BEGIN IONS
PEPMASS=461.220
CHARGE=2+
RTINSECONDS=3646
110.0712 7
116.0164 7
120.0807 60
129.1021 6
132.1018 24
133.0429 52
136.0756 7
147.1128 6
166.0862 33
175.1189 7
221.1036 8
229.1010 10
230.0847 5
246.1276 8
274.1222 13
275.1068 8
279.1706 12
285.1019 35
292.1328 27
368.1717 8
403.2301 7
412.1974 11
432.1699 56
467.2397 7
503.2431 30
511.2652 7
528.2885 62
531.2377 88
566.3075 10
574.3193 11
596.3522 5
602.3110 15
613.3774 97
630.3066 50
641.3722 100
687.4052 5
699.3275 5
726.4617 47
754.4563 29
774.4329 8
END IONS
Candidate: M[Oxidation]HFVVC[Carbamidomethyl]L (confident)
PTMs: oxidation on M1 and carbamidomethylation on C6
Calculated monoisotopic mass: 920.4248 Da
Intensity explained: 49%
Bonds covered: 5 of 6
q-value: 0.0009
Measured neutral mass: 920.425 Da
Order not fixed by the main ion series: M1-H2
Peak labels: 110.0712 Imm-H | 120.0807 Imm-F | 132.1018 y1 | 133.0429 Imm-C(cam) | 221.1036 b2-CH4SO | 274.1222 y2-H2O | 285.1019 b2 | 292.1328 y2 | 368.1717 b3-CH4SO | 432.1699 b3 | 467.2397 b4-CH4SO | 503.2431 a4 | 531.2377 b4 | 566.3075 b5-CH4SO | 602.3110 a5 | 630.3066 b5

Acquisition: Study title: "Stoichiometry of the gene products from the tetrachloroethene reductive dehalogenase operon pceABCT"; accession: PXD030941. The protein sample was treated with trypsin for digestion. The experiment used Orbitrap Exploris 480 as its mass spectrometer.